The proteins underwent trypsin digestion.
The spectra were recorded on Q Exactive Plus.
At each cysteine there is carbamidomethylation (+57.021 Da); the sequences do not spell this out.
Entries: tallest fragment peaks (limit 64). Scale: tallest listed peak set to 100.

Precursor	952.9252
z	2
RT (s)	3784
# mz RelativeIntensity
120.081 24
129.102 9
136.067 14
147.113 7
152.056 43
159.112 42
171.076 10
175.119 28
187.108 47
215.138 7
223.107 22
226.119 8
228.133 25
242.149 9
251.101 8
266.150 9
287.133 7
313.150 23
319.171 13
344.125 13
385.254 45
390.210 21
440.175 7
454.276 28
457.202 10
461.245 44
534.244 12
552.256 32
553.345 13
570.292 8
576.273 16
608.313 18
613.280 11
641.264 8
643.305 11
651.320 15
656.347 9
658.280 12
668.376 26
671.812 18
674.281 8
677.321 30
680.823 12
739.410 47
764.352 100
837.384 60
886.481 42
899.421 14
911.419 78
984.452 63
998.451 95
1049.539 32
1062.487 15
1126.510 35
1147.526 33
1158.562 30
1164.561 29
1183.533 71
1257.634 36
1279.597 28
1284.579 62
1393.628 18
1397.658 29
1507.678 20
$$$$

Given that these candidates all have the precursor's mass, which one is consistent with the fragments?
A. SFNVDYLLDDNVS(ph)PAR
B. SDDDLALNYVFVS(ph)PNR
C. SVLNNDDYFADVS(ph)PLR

C (SVLNNDDYFADVS(ph)PLR). How many b and y ions does each candidate match? 2 for A, 1 for B and 9 for C.

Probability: 99%
Peak labels: 120.081 (immonium F), 159.112 (a2), 175.119 (y1), 187.108 (b2), 228.133 (internal-LN), 385.254 (y3), 454.276 (y4-H3PO4), 457.202 (internal-LNND), 534.244 (y4-H2O), 552.256 (y4), 553.345 (y5-H3PO4), 643.305 (b6), 651.320 (y5), 668.376 (y6-H3PO4), 739.410 (y7-H3PO4), 837.384 (y7), 886.481 (y8-H3PO4), 984.452 (y8), 1049.539 (y9-H3PO4), 1147.526 (y9), 1164.561 (y10-H3PO4), 1279.597 (y11-H3PO4), 1393.628 (y12-H3PO4), 1507.678 (y13-H3PO4)